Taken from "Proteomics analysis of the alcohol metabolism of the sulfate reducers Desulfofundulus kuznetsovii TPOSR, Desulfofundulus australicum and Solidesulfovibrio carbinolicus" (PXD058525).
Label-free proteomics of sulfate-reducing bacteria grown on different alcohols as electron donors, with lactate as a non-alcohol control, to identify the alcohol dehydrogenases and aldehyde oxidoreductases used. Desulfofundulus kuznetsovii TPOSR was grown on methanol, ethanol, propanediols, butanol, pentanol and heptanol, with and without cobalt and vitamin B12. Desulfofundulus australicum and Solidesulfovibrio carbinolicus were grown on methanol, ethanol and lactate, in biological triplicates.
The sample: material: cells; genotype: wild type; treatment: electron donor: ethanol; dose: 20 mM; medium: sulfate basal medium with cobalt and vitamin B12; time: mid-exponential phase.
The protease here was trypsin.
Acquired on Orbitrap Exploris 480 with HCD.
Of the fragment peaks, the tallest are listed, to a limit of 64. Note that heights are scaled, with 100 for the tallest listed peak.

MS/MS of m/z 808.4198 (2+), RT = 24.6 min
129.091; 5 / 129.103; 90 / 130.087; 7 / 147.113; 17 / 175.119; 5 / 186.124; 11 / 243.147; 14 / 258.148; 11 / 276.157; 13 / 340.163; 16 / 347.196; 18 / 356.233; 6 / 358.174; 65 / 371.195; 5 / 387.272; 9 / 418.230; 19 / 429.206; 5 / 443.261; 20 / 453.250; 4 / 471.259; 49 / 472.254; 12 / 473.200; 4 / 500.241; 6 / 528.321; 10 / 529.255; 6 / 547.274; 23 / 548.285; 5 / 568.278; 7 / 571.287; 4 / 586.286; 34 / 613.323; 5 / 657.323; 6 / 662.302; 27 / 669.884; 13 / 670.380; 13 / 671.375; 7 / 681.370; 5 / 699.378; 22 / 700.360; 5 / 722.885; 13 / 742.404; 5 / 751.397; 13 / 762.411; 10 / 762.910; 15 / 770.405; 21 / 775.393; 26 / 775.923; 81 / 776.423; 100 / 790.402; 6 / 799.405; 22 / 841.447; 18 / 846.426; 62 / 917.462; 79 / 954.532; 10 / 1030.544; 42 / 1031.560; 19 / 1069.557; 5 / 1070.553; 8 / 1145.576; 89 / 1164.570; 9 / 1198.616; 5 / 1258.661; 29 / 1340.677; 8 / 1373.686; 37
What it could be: {"GGKDIDLAALDEAAEK": "high"}
PTMs: none; Elemental formula: C68H114N18O27; Error: +9.3 ppm; Intensity explained: 70%; Bond coverage: 14 of 15; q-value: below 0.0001; Measured neutral mass: 1614.825 Da
Peak labels:
129.103: y1-H2O
130.087: y1-NH3
147.113: y1
186.124: internal GK
243.147: b3
258.148: y2-H2O
276.157: y2
340.163: b4-H2O
347.196: y3
358.174: b4
371.195: internal DLAA
418.230: y4
443.261: a5
453.250: b5-H2O
471.259: b5
547.274: y5
568.278: b6-H2O
586.286: b6
662.302: y6
671.375: a7
699.378: b7
751.397: y14²⁺
770.405: b8
775.393: y7
799.405: parent-H2O²⁺
841.447: b9
846.426: y8
917.462: y9
954.532: b10
1030.544: y10
1069.557: b11
1145.576: y11
1258.661: y12
1340.677: b14
1373.686: y13